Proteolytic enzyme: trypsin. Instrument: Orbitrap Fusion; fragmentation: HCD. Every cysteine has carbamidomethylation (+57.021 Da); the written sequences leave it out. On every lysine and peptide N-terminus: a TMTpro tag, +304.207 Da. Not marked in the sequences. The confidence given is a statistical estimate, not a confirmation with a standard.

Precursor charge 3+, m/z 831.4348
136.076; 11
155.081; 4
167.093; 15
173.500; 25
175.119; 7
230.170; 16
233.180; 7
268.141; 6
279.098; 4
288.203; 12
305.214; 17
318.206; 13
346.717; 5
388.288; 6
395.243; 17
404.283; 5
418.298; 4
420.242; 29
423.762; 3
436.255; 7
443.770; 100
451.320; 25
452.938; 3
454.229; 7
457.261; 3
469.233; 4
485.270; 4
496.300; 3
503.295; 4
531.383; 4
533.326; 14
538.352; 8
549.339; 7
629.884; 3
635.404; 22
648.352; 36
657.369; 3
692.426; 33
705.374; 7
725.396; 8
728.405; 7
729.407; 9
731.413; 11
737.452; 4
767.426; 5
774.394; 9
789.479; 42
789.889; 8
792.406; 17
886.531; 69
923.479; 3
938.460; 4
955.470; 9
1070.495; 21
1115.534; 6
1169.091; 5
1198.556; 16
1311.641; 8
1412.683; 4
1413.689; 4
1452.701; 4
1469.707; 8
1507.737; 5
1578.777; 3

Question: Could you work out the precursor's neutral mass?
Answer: Take the m/z, subtract 1.00728, multiply what remains by 3, and you get 2491.283 Da.

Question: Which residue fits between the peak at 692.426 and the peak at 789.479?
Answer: The gap comes to 97.053. The residue that fits is proline (P), residue mass 97.053.

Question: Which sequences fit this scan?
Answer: DLDGSYDQLTGHPPGPSK [near certain]

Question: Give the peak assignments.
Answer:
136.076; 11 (Y immonium)
155.081; 4 (internal-PG)
167.093; 15 (n/a)
173.500; 25 (n/a)
175.119; 7 (n/a)
230.170; 16 (n/a)
233.180; 7 (n/a)
268.141; 6 (n/a)
279.098; 4 (internal-YD)
288.203; 12 (n/a)
305.214; 17 (tag ion)
318.206; 13 (y3 2+)
346.717; 5 (y4 2+)
388.288; 6 (n/a)
395.243; 17 (y5 2+)
404.283; 5 (n/a)
418.298; 4 (n/a)
420.242; 29 (b1)
423.762; 3 (n/a)
436.255; 7 (n/a)
443.770; 100 (y6 2+)
451.320; 25 (y1)
452.938; 3 (n/a)
454.229; 7 (n/a)
457.261; 3 (n/a)
469.233; 4 (n/a)
485.270; 4 (n/a)
496.300; 3 (n/a)
503.295; 4 (y7-H2O 2+)
531.383; 4 (n/a)
533.326; 14 (b2)
538.352; 8 (y2)
549.339; 7 (n/a)
629.884; 3 (n/a)
635.404; 22 (y3)
648.352; 36 (b3)
657.369; 3 (n/a)
692.426; 33 (y4)
705.374; 7 (b4)
725.396; 8 (n/a)
728.405; 7 (n/a)
729.407; 9 (n/a)
731.413; 11 (n/a)
737.452; 4 (n/a)
767.426; 5 (n/a)
774.394; 9 (b5-H2O)
789.479; 42 (y5)
789.889; 8 (n/a)
792.406; 17 (b5)
886.531; 69 (y6)
923.479; 3 (n/a)
938.460; 4 (n/a)
955.470; 9 (b6)
1070.495; 21 (b7)
1115.534; 6 (n/a)
1169.091; 5 (n/a)
1198.556; 16 (b8)
1311.641; 8 (b9)
1412.683; 4 (b10)
1413.689; 4 (b10 isotope)
1452.701; 4 (n/a)
1469.707; 8 (b11)
1507.737; 5 (n/a)
1578.777; 3 (n/a)

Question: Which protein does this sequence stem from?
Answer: A-type potassium channel modulatory protein KCNIP2 (Kcnip2, Q9JM59), residues 15 to 32 (not unique: other genes encoding it, 1).

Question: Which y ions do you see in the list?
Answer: y1, y2, y3, y4, y5 and y6.

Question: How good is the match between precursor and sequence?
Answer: -0.6 ppm, based on a calculated m/z of 831.4353.

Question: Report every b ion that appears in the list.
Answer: b1, b2, b3, b4, b5, b6, b7, b8, b9, b10 and b11.